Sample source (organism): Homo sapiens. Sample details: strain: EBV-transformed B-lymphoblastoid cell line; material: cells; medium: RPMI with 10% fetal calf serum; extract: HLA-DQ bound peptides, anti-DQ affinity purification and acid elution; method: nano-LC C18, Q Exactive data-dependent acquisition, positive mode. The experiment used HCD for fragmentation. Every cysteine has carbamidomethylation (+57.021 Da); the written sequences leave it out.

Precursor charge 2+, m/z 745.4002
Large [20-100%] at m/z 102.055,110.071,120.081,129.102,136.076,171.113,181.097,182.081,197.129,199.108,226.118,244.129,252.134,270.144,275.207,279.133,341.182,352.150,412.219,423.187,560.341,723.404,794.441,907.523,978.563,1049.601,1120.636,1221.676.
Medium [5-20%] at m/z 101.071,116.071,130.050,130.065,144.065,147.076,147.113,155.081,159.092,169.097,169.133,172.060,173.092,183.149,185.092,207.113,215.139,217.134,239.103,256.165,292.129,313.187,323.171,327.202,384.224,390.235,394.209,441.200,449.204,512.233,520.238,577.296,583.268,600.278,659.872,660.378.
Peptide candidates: {"(ac)-EPTAAAIAYGLDKK": "firm"}
Chemical formula: C67H108N16O22 | Theoretical neutral mass: 1488.7824 Da | Precursor error: +2.3 ppm | Measured neutral mass: 1488.786 Da | Order not shown by the fragments: G10-L11
Ions assigned:
Imm-E 102.055
y1-H2O 129.102
Imm-Y 136.076
a1 144.065
y1 147.113
b1 172.060
int(TAA-H2O) 226.118
int(TAA) 244.129
int(PTA-H2O) 252.134
int(AAI) 256.165
int(PTA) 270.144
y2 275.207
int(AYG) 292.129
int(AAAI) 327.202
int(PTAA) 341.182
b3-H2O 352.150
y3 390.235
int(PTAAA) 412.219
b4-H2O 423.187
b4 441.200
int(YGLD) 449.204
b5 512.233
y5 560.341
b6 583.268
y13(2+) 659.872
y13(2+) iso1 660.378
y6 723.404
y7 794.441
y8 907.523
y9 978.563
y10 1049.601
y11 1120.636
y12 1221.676